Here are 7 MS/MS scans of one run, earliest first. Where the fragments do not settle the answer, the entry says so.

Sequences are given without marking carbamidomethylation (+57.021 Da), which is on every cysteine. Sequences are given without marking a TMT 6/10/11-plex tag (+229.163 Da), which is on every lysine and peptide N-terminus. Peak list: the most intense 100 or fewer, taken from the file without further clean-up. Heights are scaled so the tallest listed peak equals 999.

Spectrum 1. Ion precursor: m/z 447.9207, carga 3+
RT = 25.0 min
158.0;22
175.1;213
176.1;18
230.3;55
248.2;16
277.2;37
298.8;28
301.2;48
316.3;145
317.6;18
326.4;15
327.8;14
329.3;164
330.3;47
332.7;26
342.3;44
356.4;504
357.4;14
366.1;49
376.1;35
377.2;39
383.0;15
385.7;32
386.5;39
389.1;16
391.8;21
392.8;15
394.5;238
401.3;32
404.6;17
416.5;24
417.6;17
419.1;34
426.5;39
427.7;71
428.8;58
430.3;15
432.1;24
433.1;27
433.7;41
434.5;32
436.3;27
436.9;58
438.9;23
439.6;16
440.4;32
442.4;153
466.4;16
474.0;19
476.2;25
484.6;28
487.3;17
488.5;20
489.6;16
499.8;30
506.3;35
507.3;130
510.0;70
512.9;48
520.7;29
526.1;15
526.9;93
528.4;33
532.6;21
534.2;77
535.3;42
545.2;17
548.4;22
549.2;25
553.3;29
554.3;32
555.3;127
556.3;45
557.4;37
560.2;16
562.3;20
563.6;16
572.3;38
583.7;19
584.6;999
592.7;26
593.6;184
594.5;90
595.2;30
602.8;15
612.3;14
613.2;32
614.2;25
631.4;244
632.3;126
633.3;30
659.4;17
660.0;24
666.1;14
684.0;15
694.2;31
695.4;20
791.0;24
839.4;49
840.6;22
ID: VPERPPFDR
Est. probability: 98%
Theoretical neutral mass: 1340.7404 Da
Intensity explained: 53%
Backbone bonds with an ion: 6 of 8
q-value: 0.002
Protein: Rho GTPase-activating protein 18 (Arhgap18, Q8K0Q5)
Residues whose order the peaks leave open: P2-E3, P6-F7
Peak annotations: 175.1 = y1, 316.3 = y5^2+, 329.3 = b1, 356.4 = b4^2+, 394.5 = y6^2+, 507.3 = y8^2+, 526.9 = b7^2+, 534.2 = y4, 555.3 = b3, 556.3 = b3 iso1, 584.6 = b8^2+, 631.4 = y5, 632.3 = y5 iso1

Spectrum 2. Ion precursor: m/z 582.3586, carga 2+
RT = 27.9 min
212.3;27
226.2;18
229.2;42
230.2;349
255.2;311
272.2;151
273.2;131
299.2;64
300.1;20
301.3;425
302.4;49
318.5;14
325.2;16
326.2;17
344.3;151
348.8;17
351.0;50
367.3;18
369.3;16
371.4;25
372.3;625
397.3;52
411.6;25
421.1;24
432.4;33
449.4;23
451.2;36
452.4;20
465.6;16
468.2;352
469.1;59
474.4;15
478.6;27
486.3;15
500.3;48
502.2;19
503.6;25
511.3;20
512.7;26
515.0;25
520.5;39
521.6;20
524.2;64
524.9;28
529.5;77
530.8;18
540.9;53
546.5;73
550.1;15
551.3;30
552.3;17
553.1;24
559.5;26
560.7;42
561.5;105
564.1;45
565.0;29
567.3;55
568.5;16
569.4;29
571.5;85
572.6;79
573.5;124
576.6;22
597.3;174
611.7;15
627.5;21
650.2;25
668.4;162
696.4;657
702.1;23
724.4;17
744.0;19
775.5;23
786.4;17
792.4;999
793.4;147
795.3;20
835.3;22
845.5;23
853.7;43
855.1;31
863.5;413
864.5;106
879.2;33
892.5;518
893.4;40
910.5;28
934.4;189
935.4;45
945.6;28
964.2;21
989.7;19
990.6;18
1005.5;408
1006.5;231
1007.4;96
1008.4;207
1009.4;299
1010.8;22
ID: AAPQVPVPR
Est. probability: 99%
Theoretical neutral mass: 1162.7025 Da
Intensity explained: 53%
Backbone bonds with an ion: 5 of 8
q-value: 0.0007
Protein: Gamma-tubulin complex component 2 (Tubgcp2, Q921G8)
Residues whose order the peaks leave open: P3-Q4, P6-V7, P8-R9
Peak annotations: 255.2 = y2-NH3, 272.2 = y2, 301.3 = b1, 344.3 = a2, 372.3 = b2, 468.2 = y4, 469.1 = y4 iso1, 569.4 = a4, 573.5 = parent-H2O^2+, 597.3 = b4, 696.4 = b5, 792.4 = y7, 845.5 = y8-H2O, 863.5 = y8, 864.5 = y8 iso1, 892.5 = b7, 893.4 = b7 iso1

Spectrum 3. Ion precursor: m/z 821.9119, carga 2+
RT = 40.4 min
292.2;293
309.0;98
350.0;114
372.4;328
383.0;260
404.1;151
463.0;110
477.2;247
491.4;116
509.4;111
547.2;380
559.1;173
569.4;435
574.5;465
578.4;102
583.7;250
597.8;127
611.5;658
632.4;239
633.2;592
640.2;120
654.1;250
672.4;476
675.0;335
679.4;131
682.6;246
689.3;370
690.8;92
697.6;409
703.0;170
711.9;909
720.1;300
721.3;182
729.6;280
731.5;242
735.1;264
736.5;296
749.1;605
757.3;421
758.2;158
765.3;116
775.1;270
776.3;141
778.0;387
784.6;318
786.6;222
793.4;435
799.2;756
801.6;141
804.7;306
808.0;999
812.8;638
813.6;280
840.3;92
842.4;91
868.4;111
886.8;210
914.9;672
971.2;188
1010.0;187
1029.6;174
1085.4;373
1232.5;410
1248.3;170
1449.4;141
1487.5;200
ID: no peptide assigned

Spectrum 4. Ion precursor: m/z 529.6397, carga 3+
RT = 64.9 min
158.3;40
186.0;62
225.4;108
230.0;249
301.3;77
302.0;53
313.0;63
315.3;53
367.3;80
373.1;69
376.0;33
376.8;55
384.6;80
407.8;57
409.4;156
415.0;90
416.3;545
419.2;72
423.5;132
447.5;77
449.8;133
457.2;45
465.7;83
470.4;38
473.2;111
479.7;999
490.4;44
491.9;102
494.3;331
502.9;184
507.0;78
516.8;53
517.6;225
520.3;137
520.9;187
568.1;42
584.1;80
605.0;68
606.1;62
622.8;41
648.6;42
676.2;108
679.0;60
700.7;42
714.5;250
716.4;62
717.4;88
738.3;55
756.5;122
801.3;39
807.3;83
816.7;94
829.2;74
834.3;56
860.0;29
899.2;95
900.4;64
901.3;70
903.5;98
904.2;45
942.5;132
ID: no confident match

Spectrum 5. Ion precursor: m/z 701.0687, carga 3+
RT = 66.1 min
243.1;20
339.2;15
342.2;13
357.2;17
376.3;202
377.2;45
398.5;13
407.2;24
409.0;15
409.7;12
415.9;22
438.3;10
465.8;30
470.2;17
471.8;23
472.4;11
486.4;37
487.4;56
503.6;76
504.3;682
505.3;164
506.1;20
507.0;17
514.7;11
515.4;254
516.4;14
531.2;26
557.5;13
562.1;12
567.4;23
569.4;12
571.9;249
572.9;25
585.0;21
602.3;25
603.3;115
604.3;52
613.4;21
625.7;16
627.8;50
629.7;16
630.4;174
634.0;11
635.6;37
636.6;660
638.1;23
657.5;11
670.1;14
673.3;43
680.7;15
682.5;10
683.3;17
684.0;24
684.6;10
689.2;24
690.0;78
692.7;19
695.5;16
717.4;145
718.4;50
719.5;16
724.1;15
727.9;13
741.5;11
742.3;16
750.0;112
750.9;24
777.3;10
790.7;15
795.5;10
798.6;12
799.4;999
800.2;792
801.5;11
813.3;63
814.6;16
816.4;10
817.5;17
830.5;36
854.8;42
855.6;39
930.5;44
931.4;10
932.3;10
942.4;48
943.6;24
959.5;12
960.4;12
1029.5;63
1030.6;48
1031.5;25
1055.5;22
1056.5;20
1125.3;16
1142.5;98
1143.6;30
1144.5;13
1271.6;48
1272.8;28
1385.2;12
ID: QEDTLNVIELNVQK
Est. probability: 99%
Theoretical neutral mass: 2100.1832 Da
Intensity explained: 62%
Backbone bonds with an ion: 9 of 13
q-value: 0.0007
Protein: Syntaxin-11 (Stx11, Q9D3G5)
Residues whose order the peaks leave open: Q1-D3, T4-N6
Peak annotations: 376.3 = y1, 377.2 = y1 iso1, 415.9 = y5^2+, 504.3 = y2, 505.3 = y2 iso1, 515.4 = b7^2+, 571.9 = b8^2+, 602.3 = b3, 603.3 = y3, 604.3 = y3 iso1, 636.6 = b9^2+, 684.0 = b10-H2O^2+, 717.4 = y4, 718.4 = y4 iso1, 750.0 = b11^2+, 799.4 = b12^2+, 830.5 = y5, 930.5 = b6, 931.4 = b6 iso1, 1029.5 = b7, 1030.6 = b7 iso1, 1142.5 = b8, 1143.6 = b8 iso1, 1271.6 = b9, 1272.8 = b9 iso1

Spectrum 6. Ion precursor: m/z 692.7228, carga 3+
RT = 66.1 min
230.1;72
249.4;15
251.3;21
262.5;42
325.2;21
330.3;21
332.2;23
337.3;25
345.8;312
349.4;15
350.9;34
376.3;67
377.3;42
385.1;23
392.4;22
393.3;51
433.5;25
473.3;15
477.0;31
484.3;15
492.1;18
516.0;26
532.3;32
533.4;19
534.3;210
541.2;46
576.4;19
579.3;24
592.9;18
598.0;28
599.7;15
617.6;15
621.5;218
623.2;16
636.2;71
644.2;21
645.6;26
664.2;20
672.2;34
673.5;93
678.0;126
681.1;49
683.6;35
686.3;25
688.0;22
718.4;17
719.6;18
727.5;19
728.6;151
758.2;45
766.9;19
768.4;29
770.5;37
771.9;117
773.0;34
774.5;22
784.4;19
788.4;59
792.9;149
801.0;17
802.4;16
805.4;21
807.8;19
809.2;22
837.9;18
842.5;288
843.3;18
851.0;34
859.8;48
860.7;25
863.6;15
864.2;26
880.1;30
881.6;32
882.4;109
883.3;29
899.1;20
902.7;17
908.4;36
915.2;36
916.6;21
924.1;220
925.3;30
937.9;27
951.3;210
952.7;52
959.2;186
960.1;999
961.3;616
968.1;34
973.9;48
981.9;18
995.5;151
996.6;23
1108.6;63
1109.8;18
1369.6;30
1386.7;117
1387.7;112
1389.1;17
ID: YVEFNLLYDRGTK
Est. probability: 99%
Theoretical neutral mass: 2075.1457 Da
Intensity explained: 33%
Backbone bonds with an ion: 11 of 12
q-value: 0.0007
Residues whose order the peaks leave open: G11-T12
Peak annotations: 345.8 = y4^2+, 376.3 = y1, 393.3 = b1, 534.3 = y3, 541.2 = y7^2+, 598.0 = y8^2+, 621.5 = b3, 673.5 = y4-NH3, 728.6 = y10^2+, 768.4 = b4, 771.9 = b10^2+, 788.4 = y5-NH3, 792.9 = y11^2+, 805.4 = y5, 851.0 = b12^2+, 882.4 = b5, 883.3 = b5 iso1, 995.5 = b6, 996.6 = b6 iso1, 1108.6 = b7, 1109.8 = b7 iso1, 1369.6 = b9-NH3, 1386.7 = b9, 1387.7 = b9 iso1

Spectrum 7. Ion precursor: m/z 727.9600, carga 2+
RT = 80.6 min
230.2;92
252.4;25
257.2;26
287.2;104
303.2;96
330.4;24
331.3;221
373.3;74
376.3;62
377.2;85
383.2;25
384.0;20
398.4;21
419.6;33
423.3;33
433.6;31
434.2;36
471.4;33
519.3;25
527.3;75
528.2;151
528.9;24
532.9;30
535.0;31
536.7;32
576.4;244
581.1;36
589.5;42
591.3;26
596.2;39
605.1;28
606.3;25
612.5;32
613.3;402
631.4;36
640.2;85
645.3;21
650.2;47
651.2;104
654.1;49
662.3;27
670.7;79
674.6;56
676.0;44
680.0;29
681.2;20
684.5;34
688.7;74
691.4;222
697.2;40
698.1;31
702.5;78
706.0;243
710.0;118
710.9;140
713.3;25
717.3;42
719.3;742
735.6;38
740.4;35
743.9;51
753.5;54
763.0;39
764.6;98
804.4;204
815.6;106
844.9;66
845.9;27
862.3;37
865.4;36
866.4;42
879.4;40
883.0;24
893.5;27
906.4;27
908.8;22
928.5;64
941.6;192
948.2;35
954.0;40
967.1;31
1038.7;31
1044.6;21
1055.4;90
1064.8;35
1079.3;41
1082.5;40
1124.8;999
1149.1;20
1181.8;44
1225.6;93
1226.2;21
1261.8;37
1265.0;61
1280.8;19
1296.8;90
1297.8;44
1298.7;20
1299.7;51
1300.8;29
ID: TPVILISEVVR
Est. probability: 99%
Theoretical neutral mass: 1453.9071 Da
Intensity explained: 33%
Backbone bonds with an ion: 6 of 10
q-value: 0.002
Protein: Huntingtin (Htt, P42859)
Residues whose order the peaks leave open: P2-I4, I6-E8
Peak annotations: 257.2 = y2-NH3, 303.2 = a1, 331.3 = b1, 373.3 = y3, 612.5 = a4, 684.5 = y6-H2O, 702.5 = y6, 719.3 = parent-H2O^2+, 735.6 = b5-H2O, 753.5 = b5, 815.6 = y7, 1064.8 = b8-H2O, 1124.8 = y10, 1181.8 = b9, 1280.8 = b10

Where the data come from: Species listed for the study: Homo sapiens and Mus musculus. Protein cleavage by trypsin. Fragmentation by CID. Fragment m/z values are accurate only to about 0.5.